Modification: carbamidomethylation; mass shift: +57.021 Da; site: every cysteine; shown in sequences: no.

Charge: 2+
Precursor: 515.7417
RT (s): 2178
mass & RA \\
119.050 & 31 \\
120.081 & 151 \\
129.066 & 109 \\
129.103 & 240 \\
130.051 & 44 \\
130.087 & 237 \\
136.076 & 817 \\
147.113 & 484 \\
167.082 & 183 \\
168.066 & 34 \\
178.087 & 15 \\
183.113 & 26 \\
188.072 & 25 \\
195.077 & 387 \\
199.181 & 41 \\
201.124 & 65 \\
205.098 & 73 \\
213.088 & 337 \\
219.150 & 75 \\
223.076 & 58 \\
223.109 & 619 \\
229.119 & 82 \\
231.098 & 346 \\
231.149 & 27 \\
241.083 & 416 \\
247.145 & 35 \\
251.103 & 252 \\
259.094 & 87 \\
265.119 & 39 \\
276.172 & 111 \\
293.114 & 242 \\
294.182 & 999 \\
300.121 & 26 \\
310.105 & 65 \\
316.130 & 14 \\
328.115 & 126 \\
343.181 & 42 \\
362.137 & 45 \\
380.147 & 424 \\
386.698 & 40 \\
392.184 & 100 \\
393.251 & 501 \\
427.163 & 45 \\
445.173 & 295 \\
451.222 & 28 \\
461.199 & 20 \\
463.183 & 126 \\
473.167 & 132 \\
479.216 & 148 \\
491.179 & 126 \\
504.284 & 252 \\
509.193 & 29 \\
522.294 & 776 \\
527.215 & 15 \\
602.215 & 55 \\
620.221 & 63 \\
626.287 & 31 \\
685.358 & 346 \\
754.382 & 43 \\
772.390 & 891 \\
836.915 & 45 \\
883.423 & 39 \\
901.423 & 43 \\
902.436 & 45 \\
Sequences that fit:
* EESYEVFK - 0.99
PTMs: none
Formula: C47H67N9O17
Theoretical neutral mass: 1029.4655 Da
Mass error: +3.3 ppm
Share of listed intensity explained: 80%
Cleavages seen: 7 of 7
Observed mass: 1029.469 Da
Order taken from the database: none
Marked peaks:
- immonium F, 120.081
- y1-H2O, 129.103
- y1-NH3, 130.087
- immonium Y, 136.076
- y1, 147.113
- int. EV-CO, 201.124
- int. VF-CO, 219.150
- int. SY-CO, 223.109
- int. EV, 229.119
- a2, 231.098
- b2-H2O, 241.083
- int. VF, 247.145
- int. SY, 251.103
- b2, 259.094
- int. YE-CO, 265.119
- y2-H2O, 276.172
- int. YE, 293.114
- y2, 294.182
- b3-H2O, 328.115
- y5^2, 343.181
- int. ESY-H2O, 362.137
- int. ESY, 380.147
- y6^2, 386.698
- int. YEV, 392.184
- y3, 393.251
- y7^2, 451.222
- int. SYEV, 479.216
- b4-H2O, 491.179
- y4-H2O, 504.284
- b4, 509.193
- y4, 522.294
- b5-H2O, 620.221
- y5, 685.358
- y6-H2O, 754.382
- y6, 772.390
- y7-H2O, 883.423

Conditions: Source organism: Homo sapiens. The fragments were produced by HCD.